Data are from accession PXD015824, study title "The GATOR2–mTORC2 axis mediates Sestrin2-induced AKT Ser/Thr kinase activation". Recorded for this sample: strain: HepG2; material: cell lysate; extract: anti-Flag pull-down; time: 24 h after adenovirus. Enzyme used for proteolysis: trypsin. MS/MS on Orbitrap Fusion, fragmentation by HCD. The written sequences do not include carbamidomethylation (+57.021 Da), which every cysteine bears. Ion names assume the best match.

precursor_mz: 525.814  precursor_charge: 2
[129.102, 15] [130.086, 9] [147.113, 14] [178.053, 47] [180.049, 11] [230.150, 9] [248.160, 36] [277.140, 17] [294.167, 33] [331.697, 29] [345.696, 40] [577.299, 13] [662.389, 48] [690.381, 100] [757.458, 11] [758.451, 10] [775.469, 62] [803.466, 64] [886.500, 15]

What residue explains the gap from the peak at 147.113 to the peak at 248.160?
Between the peaks lies a gap of 101.047, matching threonine (T), for which the residue mass is 101.048.

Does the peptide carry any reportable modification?
Nope.

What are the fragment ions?
147.11 y1; 248.16 y2; 757.46 y6; 294.17 b2; 577.30 b4; 690.38 b5; 345.70 b5++; 803.47 b6; 129.10 y1-H2O; 130.09 y1-NH3; 230.15 y2-H2O; 277.14 b2-NH3; 886.50 b7-H2O; 662.39 a5; 775.47 a6

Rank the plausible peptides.
HRPWLITK, probability 99%